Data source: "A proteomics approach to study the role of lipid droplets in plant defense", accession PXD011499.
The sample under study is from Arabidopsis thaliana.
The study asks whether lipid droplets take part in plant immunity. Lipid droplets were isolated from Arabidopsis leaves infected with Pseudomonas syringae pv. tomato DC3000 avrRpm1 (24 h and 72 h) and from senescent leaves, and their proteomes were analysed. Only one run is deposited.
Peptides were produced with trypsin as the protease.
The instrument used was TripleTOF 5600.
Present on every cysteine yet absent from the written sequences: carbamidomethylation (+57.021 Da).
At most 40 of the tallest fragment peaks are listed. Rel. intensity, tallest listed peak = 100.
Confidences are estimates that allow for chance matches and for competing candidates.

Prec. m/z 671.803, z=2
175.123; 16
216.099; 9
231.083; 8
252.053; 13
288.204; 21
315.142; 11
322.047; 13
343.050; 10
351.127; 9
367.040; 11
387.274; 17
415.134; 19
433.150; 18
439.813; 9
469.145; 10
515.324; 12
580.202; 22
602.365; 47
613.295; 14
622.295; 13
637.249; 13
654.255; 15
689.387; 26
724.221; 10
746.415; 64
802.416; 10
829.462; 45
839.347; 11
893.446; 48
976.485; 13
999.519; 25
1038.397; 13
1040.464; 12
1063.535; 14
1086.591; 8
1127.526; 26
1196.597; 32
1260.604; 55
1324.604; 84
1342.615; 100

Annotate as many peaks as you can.
216.099 → b2
288.204 → y2
387.274 → y3
469.145 → int. SSM[+15.9949]M[+15.9949]
515.324 → y4
602.365 → y5
689.387 → y6
724.221 → b7-17
746.415 → y7
893.446 → y8
976.485 → y9-64
1038.397 → b10-17
1127.526 → y10
1342.615 → p

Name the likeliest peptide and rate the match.
QSSM[+15.9949]M[+15.9949]GSSQVIR (almost certain, 99%)